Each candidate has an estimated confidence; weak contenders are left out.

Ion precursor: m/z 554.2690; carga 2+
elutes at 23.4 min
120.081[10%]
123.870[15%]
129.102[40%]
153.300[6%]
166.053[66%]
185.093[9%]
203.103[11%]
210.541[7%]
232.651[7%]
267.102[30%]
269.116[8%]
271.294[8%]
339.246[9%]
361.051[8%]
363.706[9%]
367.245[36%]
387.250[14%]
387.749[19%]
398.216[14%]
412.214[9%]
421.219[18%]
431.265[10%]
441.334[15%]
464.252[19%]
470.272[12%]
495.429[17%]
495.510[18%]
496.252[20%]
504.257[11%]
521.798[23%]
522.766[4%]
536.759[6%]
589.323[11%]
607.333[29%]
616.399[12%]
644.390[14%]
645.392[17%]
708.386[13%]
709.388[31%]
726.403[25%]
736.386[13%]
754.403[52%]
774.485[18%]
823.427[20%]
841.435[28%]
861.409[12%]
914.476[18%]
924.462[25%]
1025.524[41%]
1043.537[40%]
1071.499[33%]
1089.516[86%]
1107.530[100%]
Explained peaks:
166.05: y1
267.10: y2
470.27: b4
607.33: b5
754.40: b6
841.44: b7
421.22: b7(2+)
203.10: y2-64
589.32: b5-18
736.39: b6-18
823.43: b7-18
412.21: b7-18(2+)
924.46: b8-18
726.40: a6
1107.53: parent
120.08: F immonium
Possible identities:
1) EAIRHFSTM[+15.9949] (prob. 0.99)
Elemental formula: C47H74N14O15S
Intensity explained: 40%
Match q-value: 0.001
Protein: Tetratricopeptide repeat protein 13 (TTC13, Q8NBP0)
Protein positions: 161-169
Taxon: Homo sapiens
Measured neutral mass: 1106.523 Da

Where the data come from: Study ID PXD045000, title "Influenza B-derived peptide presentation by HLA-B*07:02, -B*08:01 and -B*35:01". This sample is of Homo sapiens origin. No protease step here; the peptides were measured undigested. The instrument was Q Exactive.